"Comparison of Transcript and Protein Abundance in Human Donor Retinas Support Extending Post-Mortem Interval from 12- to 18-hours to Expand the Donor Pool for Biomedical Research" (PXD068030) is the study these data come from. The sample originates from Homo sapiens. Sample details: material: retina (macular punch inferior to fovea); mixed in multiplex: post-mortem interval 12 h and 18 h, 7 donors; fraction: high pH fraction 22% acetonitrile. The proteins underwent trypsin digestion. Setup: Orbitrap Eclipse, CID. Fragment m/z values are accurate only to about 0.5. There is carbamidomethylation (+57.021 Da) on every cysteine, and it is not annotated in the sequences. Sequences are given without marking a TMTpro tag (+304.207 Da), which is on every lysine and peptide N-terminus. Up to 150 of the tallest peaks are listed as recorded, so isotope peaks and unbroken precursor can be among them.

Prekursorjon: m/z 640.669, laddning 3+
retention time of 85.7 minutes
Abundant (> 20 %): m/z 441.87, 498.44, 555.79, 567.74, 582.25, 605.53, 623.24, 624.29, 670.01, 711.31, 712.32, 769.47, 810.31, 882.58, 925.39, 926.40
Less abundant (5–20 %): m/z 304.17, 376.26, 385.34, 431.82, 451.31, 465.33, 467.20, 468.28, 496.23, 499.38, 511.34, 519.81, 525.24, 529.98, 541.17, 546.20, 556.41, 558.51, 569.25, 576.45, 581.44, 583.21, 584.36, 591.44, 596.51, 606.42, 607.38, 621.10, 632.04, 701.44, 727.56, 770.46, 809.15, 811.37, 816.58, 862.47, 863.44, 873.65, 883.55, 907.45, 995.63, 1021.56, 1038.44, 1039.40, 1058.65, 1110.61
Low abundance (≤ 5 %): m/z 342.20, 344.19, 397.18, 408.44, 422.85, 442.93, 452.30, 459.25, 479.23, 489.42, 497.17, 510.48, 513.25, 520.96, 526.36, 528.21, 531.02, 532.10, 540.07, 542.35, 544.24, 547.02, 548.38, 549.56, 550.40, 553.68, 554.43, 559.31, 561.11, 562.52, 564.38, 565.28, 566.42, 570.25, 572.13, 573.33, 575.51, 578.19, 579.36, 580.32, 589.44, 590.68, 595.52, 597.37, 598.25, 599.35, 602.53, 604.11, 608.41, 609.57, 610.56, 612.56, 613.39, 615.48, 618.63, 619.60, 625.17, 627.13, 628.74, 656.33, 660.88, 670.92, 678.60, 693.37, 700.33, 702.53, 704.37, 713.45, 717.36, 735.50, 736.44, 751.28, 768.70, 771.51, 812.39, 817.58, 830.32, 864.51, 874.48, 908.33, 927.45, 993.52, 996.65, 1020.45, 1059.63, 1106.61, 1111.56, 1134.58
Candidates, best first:
1. TYSLLLDVEDYER | secure, 99%
Molecular formula: C80[13C]7H135N17[15N]2O29 | Backbone bonds with an ion: 11 of 12 | Source protein: Protein PAT1 homolog 1 (PATL1, Q86TB9) | Location: 529-541 | Species: Homo sapiens | Neutral mass: 1918.985 Da
Peak assignments: 304.17 [y2], 441.87 [b5²⁺], 467.20 [y3], 498.44 [b6²⁺], 519.81 [y8²⁺], 555.79 [b7²⁺], 569.25 [b2], 582.25 [y4], 583.21 [y4 13C], 596.51 [b8-H2O²⁺], 605.53 [b8²⁺], 656.33 [b3], 670.01 [b9²⁺], 711.31 [y5], 712.32 [y5 13C], 769.47 [b4], 770.46 [b4 13C], 809.15 [b11²⁺], 810.31 [y6], 811.37 [y6 13C], 873.65 [b12²⁺], 882.58 [b5], 883.55 [b5 13C], 925.39 [y7], 926.40 [y7 13C], 995.63 [b6], 996.65 [b6 13C], 1038.44 [y8], 1039.40 [y8 13C], 1110.61 [b7], 1111.56 [b7 13C]